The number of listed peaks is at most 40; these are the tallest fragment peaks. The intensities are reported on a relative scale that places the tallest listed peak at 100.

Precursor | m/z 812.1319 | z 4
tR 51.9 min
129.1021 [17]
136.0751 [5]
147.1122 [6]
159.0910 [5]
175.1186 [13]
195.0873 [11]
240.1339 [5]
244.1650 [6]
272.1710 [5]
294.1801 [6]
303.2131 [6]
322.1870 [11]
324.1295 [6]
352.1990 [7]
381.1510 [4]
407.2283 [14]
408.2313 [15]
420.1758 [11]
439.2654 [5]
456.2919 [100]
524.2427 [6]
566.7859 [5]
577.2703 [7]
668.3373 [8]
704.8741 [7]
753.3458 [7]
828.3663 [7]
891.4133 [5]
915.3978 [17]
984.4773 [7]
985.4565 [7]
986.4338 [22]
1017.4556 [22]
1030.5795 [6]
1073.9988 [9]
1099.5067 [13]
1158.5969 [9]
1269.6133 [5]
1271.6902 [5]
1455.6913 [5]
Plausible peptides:
1) GHEGPVWQVAWAHPM(+15.99)YGNILASC(+57.02)SYDRK (99%)
Modified residues: oxidation on M15 and carbamidomethylation on C23; Elemental formula: C145H209N41O41S2; Matched intensity: 37%; Taxon: Homo sapiens; Measured neutral mass: 3244.498 Da; Order not shown by the fragments: G1-H2, P5-V6, W7-Q8, V9-H13, P14-N18, S24-D26
Assignments:
129.1021 [17] [y1-H2O]
136.0751 [5] [immonium Y]
147.1122 [6] [y1]
159.0910 [5] [immonium W]
175.1186 [13] [unassigned]
195.0873 [11] [b2]
240.1339 [5] [unassigned]
244.1650 [6] [unassigned]
272.1710 [5] [unassigned]
294.1801 [6] [unassigned]
303.2131 [6] [y2]
322.1870 [11] [unassigned]
324.1295 [6] [b3]
352.1990 [7] [unassigned]
381.1510 [4] [b4]
407.2283 [14] [unassigned]
408.2313 [15] [unassigned]
420.1758 [11] [unassigned]
439.2654 [5] [unassigned]
456.2919 [100] [unassigned]
524.2427 [6] [unassigned]
566.7859 [5] [unassigned]
577.2703 [7] [b6]
668.3373 [8] [y5]
704.8741 [7] [unassigned]
753.3458 [7] [unassigned]
828.3663 [7] [y6]
891.4133 [5] [b8]
915.3978 [17] [y7]
984.4773 [7] [unassigned]
985.4565 [7] [unassigned]
986.4338 [22] [y8]
1017.4556 [22] [b18++]
1030.5795 [6] [unassigned]
1073.9988 [9] [b19++]
1099.5067 [13] [unassigned]
1158.5969 [9] [unassigned]
1269.6133 [5] [unassigned]
1271.6902 [5] [unassigned]
1455.6913 [5] [b13]

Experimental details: The sample was sourced from Homo sapiens. Proteins were proteolysed with trypsin. Fragmentation = HCD.